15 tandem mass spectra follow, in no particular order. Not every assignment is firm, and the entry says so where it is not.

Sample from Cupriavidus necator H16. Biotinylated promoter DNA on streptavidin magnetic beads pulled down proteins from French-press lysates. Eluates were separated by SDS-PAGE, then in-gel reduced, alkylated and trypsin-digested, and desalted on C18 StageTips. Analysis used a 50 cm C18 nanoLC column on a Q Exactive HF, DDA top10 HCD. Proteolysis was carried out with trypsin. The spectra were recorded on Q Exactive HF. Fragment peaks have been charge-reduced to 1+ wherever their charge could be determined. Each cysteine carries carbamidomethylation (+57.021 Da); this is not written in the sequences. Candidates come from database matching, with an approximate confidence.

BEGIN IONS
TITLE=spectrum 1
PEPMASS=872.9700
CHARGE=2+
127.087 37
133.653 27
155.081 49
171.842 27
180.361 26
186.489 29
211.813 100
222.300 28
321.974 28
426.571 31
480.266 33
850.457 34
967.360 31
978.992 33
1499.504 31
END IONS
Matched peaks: 480.266 = y4, 850.457 = y7, 155.081 = b2, 127.087 = a2
Sequence: GPVQATDLLELQPHAR 60%; none of these 40%

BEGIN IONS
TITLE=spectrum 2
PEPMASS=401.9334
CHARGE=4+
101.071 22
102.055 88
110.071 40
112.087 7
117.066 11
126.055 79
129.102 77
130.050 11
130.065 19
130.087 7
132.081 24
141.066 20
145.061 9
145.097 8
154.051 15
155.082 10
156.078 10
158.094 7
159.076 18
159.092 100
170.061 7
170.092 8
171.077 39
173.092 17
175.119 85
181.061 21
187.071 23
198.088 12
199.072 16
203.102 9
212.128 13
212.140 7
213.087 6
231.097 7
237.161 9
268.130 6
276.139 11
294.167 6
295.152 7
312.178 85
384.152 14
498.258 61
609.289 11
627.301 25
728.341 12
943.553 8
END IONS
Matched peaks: 175.119 = y1, 312.178 = y2, 498.258 = y3, 627.301 = y4, 158.094 = y1-17, 294.167 = y2-18, 295.152 = y2-17, 609.289 = y4-18, 198.088 = b2-18, 199.072 = b2-17, 384.152 = b4-18, 101.071 = a1, 117.066 = int. SG-28, 145.061 = int. SG, 145.097 = int. AT-28, 155.082 = int. AT-18, 159.076 = int. GE-28, 173.092 = int. AT, 187.071 = int. GE, 203.102 = int. TE-28, 213.087 = int. TE-18, 231.097 = int. TE, 276.139 = int. M[Oxidation]K, 102.055 = imm E, 110.071 = imm H, 112.087 = imm R-17, 159.092 = imm W
Sequence: QSGEM[Oxidation]KEATEWHR 90%

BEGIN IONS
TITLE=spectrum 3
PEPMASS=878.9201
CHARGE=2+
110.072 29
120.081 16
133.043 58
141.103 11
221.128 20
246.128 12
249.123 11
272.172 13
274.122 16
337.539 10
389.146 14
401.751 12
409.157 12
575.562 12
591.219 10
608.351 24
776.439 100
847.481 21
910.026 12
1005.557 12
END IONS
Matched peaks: 272.172 = y2, 608.351 = y6, 776.439 = y8, 847.481 = y9, 1005.557 = y11, 249.123 = b2, 409.157 = b3, 221.128 = a2, 246.128 = int. CL-28, 274.122 = int. CL, 120.081 = imm F, 133.043 = imm C(cam)
Sequence: TFCLDDASAPAPPAAPR 90%

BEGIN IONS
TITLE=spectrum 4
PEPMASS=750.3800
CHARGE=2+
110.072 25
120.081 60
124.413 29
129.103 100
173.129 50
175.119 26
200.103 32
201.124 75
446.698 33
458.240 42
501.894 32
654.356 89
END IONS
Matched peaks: 175.119 = y1, 458.240 = y4, 654.356 = y6, 201.124 = b2, 173.129 = a2
Sequence: SLLESCGVPVPEGR 90%

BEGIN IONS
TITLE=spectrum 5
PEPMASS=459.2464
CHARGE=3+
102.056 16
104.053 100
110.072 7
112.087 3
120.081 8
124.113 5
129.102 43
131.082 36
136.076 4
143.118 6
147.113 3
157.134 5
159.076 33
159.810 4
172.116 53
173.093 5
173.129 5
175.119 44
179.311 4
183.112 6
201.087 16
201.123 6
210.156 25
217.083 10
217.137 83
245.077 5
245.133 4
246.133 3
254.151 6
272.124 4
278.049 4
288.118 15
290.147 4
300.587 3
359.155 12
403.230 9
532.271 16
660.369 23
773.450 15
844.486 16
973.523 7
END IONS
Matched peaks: 175.119 = y1, 290.147 = y2, 403.230 = y3, 532.271 = y4, 660.369 = y5, 773.450 = y6, 844.486 = y7, 973.523 = y8, 245.133 = b2, 217.137 = a2, 131.082 = int. SA-28, 159.076 = int. SA, 173.093 = int. AE-28, 173.129 = int. LS-28, 183.112 = int. LS-18, 201.087 = int. AE, 201.123 = int. LS, 272.124 = int. AEA, 288.118 = int. SAE, 359.155 = int. SAEA, 102.056 = imm E, 104.053 = imm M, 112.087 = imm R-17
Sequence: MLSAEALKEIDR 99%

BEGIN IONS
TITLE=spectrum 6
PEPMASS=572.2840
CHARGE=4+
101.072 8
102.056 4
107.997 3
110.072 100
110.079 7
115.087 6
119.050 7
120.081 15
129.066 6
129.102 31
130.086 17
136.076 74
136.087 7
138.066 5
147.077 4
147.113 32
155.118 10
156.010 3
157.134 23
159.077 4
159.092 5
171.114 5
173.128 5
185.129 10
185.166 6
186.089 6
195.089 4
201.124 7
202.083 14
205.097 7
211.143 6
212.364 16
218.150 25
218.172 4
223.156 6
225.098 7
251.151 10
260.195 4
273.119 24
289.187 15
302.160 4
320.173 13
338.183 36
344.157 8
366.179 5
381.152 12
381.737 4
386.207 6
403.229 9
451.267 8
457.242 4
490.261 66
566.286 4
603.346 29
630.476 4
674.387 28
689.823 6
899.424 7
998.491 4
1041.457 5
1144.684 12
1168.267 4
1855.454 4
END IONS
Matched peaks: 147.113 = y1, 218.150 = y2, 289.187 = y3, 403.229 = y4, 490.261 = y5, 603.346 = y6, 674.387 = y7, 201.124 = b2, 338.183 = b3, 451.267 = b4, 566.286 = b5, 899.424 = b8, 998.491 = b9, 689.823 = b13^2, 129.102 = y1-18, 130.086 = y1-17, 386.207 = y4-17, 320.173 = b3-18, 173.128 = a2, 101.072 = int. GA-28, 129.066 = int. GA, 157.134 = int. AL-28, 185.129 = int. AL, 186.089 = int. NA, 195.089 = int. HG, 202.083 = int. SN, 223.156 = int. HL-28, 225.098 = int. SH, 251.151 = int. HL, 273.119 = int. SNA, 344.157 = int. SNAA, 366.179 = int. HLD, 381.152 = int. HGAD, 110.072 = imm H, 120.081 = imm F, 136.076 = imm Y
Sequence: LSHLDADFVHGADYAALSNAAK 99%

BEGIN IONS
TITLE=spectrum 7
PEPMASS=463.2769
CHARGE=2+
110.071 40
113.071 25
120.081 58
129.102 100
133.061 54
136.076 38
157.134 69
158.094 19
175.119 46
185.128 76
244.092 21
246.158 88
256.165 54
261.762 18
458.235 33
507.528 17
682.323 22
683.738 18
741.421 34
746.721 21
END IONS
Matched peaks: 175.119 = y1, 246.158 = y2, 458.235 = y4, 741.421 = y7, 185.128 = b2, 256.165 = b3, 158.094 = y1-17, 157.134 = a2
Sequence: IAALVPDAR 98%

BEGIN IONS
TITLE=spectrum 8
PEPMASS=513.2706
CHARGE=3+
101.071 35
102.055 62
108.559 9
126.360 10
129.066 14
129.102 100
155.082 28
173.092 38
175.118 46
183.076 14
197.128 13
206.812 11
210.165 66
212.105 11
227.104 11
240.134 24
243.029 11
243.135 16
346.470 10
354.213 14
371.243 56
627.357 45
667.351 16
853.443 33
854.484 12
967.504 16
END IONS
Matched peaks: 175.118 = y1, 371.243 = y3, 627.357 = y5, 853.443 = y7, 967.504 = y8, 354.213 = y3-17, 183.076 = b2-18, 667.351 = b6-18, 102.055 = a1, 173.092 = a2, 197.128 = int. PV, 212.105 = int. NP, 227.104 = int. PE, 243.135 = int. LE, 101.071 = imm Q
Sequence: EALEKNPEQQPVR 90%

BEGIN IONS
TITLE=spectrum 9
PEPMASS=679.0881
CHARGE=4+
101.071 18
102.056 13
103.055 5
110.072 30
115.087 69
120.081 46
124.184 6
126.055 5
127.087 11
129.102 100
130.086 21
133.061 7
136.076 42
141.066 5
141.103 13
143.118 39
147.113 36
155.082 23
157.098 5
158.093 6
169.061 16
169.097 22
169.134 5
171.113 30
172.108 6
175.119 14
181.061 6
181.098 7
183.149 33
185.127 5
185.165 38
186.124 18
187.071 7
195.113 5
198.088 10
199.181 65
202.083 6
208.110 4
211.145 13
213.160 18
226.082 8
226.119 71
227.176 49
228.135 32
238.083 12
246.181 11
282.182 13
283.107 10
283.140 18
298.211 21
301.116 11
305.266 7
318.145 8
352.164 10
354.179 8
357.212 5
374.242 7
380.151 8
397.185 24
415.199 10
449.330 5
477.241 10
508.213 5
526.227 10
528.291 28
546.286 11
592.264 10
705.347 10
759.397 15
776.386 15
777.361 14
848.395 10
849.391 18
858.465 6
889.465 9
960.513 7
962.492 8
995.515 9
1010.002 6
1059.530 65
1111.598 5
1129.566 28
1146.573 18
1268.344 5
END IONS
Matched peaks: 147.113 = y1, 246.181 = y2, 374.242 = y3, 546.286 = y5, 759.397 = y7, 858.465 = y8, 995.515 = y9, 187.071 = b2, 301.116 = b4, 526.227 = b6, 777.361 = b9, 129.102 = y1-18, 130.086 = y1-17, 357.212 = y3-17, 169.061 = b2-18, 226.082 = b3-18, 283.107 = b4-18, 380.151 = b5-18, 508.213 = b6-18, 102.056 = a1, 101.071 = imm Q, 110.072 = imm H, 136.076 = imm Y
Sequence: EGGGPQPPGYVSNLLHDHVNVGDQVK 90%

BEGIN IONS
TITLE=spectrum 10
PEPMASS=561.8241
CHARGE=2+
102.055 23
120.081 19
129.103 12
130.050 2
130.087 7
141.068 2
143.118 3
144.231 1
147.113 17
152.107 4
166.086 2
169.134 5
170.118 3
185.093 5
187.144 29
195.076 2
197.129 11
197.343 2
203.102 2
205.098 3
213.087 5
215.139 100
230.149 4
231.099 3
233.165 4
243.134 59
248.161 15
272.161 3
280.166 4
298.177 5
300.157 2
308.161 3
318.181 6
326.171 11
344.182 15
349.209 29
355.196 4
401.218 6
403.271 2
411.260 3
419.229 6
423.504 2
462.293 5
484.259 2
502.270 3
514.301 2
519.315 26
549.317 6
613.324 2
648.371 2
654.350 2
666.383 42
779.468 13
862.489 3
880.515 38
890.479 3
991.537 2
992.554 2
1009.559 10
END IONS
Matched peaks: 147.113 = y1, 666.383 = y6, 779.468 = y7, 215.139 = b2, 344.182 = b3, 129.103 = y1-18, 130.087 = y1-17, 648.371 = y6-18, 197.129 = b2-18, 326.171 = b3-18, 187.144 = a2, 243.134 = int. IE, 419.229 = int. AAYL, 102.055 = imm E
Sequence: TIEITAAYLK 90%

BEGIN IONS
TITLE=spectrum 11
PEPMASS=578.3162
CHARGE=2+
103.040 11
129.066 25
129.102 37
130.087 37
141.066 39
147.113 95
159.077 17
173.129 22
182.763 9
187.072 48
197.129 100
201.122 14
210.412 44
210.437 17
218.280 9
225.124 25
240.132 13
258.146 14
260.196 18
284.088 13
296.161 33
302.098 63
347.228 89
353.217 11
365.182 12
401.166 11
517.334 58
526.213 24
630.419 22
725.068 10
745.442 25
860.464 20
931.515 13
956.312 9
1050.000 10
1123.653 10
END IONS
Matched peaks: 147.113 = y1, 260.196 = y2, 347.228 = y3, 517.334 = y5, 630.419 = y6, 745.442 = y7, 860.464 = y8, 931.515 = y9, 225.124 = b2, 296.161 = b3, 526.213 = b5, 129.102 = y1-18, 130.087 = y1-17, 197.129 = a2, 159.077 = int. AD-28, 173.129 = int. IS-28, 187.072 = int. AD, 201.122 = int. IS, 240.132 = int. GIS-18, 258.146 = int. GIS, 302.098 = int. ADD, 401.166 = int. DDLG
Sequence: [Gln->pyro-Glu]-QIADDLGISIK 99%

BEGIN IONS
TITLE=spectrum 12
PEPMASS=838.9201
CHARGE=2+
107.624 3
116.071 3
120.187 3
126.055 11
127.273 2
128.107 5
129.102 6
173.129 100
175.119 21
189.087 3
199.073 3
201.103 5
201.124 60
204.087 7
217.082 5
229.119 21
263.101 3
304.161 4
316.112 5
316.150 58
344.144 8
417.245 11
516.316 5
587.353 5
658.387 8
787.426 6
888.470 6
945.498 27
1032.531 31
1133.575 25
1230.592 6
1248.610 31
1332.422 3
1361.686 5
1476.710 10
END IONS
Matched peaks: 175.119 = y1, 304.161 = y2, 417.245 = y3, 516.316 = y4, 587.353 = y5, 658.387 = y6, 787.426 = y7, 888.470 = y8, 945.498 = y9, 1032.531 = y10, 1133.575 = y11, 1248.610 = y12, 1361.686 = y13, 1476.710 = y14, 201.124 = b2, 316.150 = b3, 1230.592 = y12-18, 173.129 = a2, 189.087 = int. TS, 199.073 = int. DT-18, 217.082 = int. DT, 229.119 = int. ID, 344.144 = int. DLD
Sequence: SIDLDTSGTEAAVLER 99%

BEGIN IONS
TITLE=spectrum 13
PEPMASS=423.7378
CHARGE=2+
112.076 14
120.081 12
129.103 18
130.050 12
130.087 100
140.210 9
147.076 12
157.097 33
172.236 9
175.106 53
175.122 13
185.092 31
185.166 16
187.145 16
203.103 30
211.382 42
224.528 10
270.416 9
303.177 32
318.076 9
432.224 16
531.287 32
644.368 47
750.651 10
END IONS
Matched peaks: 175.122 = y1, 303.177 = y2, 432.224 = y3, 531.287 = y4, 644.368 = y5, 203.103 = b2, 185.092 = b2-18, 175.106 = a2
Sequence: TTLVEQR 99%

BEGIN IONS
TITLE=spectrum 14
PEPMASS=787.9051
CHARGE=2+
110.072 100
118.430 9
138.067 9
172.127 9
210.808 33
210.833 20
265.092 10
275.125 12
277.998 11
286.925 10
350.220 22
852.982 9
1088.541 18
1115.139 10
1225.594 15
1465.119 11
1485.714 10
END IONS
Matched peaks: 1088.541 = y10, 1225.594 = y11, 350.220 = b3, 275.125 = int. HH, 110.072 = imm H
Sequence: VLHHADTLAAENQR 60%; none of these 40%

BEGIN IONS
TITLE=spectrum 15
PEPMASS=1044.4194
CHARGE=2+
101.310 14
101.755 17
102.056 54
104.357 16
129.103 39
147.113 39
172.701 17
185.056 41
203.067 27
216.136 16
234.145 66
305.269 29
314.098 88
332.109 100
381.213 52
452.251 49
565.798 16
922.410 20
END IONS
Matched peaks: 147.113 = y1, 234.145 = y2, 381.213 = y3, 452.251 = y4, 922.410 = y7, 203.067 = b2, 332.109 = b3, 129.103 = y1-18, 216.136 = y2-18, 185.056 = b2-18, 314.098 = b3-18, 102.056 = imm E
Sequence: DSEMANSSNTECYFAFSK 90%